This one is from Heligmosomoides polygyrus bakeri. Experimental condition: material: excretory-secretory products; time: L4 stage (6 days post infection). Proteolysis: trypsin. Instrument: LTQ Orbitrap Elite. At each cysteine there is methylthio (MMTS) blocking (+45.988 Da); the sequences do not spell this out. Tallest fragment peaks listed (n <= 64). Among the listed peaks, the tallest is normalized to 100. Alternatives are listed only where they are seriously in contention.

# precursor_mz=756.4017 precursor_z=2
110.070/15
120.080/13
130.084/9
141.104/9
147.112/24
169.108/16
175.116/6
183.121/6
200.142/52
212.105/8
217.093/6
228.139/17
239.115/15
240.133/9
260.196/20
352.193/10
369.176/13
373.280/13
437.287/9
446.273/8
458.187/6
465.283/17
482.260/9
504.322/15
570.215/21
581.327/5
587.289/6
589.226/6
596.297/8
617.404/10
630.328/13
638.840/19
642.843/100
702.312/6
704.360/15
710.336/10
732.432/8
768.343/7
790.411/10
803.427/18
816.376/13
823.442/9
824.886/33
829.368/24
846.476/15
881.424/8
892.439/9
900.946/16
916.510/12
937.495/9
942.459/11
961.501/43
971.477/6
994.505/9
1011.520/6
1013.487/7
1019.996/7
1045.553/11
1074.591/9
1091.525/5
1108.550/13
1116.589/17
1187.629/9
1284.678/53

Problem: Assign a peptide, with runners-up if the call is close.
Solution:
- NIPAAELVEEGLTR (strong, 90%)

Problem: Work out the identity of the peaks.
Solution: [(175.116, "y1"), (200.142, "a2"), (240.133, "int(PAA)"), (369.176, "int(PAAE)"), (446.273, "y4"), (482.260, "int(PAAEL)"), (581.327, "int(PAAELV)"), (642.843, "y12^2"), (704.360, "y6"), (803.427, "y7"), (916.510, "y8"), (937.495, "b9"), (1045.553, "y9"), (1116.589, "y10"), (1187.629, "y11"), (1284.678, "y12")]

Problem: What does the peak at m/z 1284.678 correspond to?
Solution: m/z 1284.678, ion y12, the last 12 residues (PAAELVEEGLTR), charge 1+.